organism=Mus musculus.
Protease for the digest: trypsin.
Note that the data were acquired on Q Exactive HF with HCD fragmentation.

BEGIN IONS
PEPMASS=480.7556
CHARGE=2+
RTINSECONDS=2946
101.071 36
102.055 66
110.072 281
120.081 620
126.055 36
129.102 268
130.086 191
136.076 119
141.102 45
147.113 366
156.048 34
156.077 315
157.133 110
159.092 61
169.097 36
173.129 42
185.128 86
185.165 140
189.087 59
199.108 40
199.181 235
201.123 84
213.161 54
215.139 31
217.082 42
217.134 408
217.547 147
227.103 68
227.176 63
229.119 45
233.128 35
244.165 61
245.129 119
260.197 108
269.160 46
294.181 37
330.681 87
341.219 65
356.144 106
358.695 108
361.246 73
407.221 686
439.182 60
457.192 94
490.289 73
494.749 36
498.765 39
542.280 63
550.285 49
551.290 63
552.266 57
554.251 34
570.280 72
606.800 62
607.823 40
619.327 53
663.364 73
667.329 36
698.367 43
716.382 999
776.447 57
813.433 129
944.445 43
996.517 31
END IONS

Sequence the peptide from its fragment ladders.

Neutral precursor mass: 959.497 Da, from m/z 480.7556 at charge 2+.

y series | from C-terminus | start H2O + H+ (19.018):
y1 147.113: +128.095 = K
y2 260.197: +113.084 = L/I
y3 361.246: +101.049 = T
y4 490.289: +129.043 = E
y5 619.327: +129.038 = E
y6 716.382: +97.055 = P
y7 813.433: +97.051 = P
Delta (MH+ - last y): 147.07 = F

The assignment is FPPEETLK, and calculation gives its mass as 959.496 Da. Note that the steps do not separate L from I.

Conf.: 99%
Marked peaks:
| m/z | ion |
|---|---|
| 102.055 | imm E |
| 120.081 | imm F |
| 129.102 | y1-18 |
| 130.086 | y1-17 |
| 147.113 | y1 |
| 199.108 | int PE-28 |
| 215.139 | int TL |
| 217.134 | a2 |
| 227.103 | int PE |
| 245.129 | b2 |
| 260.197 | y2 |
| 356.144 | int PEE |
| 358.695 | y6^2+ |
| 361.246 | y3 |
| 407.221 | y7^2+ |
| 457.192 | int PEET |
| 490.289 | y4 |
| 570.280 | int PEETL |
| 619.327 | y5 |
| 667.329 | int PPEETL |
| 698.367 | y6-18 |
| 716.382 | y6 |
| 813.433 | y7 |